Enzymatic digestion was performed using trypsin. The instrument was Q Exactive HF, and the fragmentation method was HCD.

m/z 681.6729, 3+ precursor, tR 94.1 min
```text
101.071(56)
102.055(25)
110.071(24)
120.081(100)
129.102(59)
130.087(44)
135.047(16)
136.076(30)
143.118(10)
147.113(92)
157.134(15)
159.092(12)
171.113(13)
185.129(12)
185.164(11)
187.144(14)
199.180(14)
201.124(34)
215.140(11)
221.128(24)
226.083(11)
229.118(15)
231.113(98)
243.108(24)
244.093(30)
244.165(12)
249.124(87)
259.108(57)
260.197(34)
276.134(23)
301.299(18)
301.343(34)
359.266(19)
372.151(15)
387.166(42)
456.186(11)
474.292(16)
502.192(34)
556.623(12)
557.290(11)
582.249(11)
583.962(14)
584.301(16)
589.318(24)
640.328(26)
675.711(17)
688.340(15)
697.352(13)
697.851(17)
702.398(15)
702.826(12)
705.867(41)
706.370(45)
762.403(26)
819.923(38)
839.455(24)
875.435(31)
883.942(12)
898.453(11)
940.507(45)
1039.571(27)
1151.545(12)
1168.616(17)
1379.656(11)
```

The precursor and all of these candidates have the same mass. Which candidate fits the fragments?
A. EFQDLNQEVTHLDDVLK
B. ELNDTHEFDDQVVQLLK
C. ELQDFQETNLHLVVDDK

A, that is, EFQDLNQEVTHLDDVLK. How many b and y ions does each candidate match? 14 for A, 3 for B and 2 for C.

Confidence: firm
Peak assignments: y1 at 147.113 | y2 at 260.197 | y3 at 359.266 | y4 at 474.292 | y5 at 589.318 | y6 at 702.398 | y7 at 839.455 | y8 at 940.507 | y9 at 1039.571 | y10 at 1168.616 | y12^2+ at 705.867 | y13^2+ at 762.403 | y14^2+ at 819.923 | y15^2+ at 883.942 | y1-18 at 129.102 | y1-17 at 130.087 | y11-17^2+ at 640.328 | y12-17^2+ at 697.352 | y15-17^2+ at 875.435 | b2-18 at 259.108 | b3-18 at 387.166 | b4-18 at 502.192 | a1 at 102.055 | a2 at 249.124 | int VT at 201.124 | int DL at 229.118 | int NQ at 243.108 | int QD at 244.093 | int FQ at 276.134 | int NQE at 372.151 | imm Q at 101.071 | imm H at 110.071 | imm F at 120.081 | y12-17^2+ iso1 at 697.851 | y12^2+ iso1 at 706.370